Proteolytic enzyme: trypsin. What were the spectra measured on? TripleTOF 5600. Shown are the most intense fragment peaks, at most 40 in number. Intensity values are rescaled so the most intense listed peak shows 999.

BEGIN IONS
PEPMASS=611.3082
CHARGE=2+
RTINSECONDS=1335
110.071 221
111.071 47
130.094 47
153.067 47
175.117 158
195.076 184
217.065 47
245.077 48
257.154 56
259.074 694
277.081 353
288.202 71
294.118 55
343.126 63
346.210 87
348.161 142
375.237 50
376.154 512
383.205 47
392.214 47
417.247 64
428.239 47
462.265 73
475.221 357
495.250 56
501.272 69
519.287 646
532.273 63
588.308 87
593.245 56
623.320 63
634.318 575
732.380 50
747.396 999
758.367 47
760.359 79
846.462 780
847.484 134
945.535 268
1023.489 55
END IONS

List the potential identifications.
(ac)-SM(ox)VVLDGSTVR, very high, 99%

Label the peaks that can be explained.
y7 = 747.396, y8 = 846.462, b2-H2O = 259.074, y5 = 519.287, y6 = 634.318, b3 = 376.154, b4 = 475.221, b2 = 277.081, y9 = 945.535, y1 = 175.117, a3 = 348.161, b5 = 588.308, b7 = 760.359, y4 = 462.265, y5-H2O = 501.272, y3 = 375.237

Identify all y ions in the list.
y1, y3, y4, y5, y6, y7, y8 and y9.

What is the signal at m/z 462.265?
m/z 462.265 = y4; the last 4 residues (STVR), charge 1+.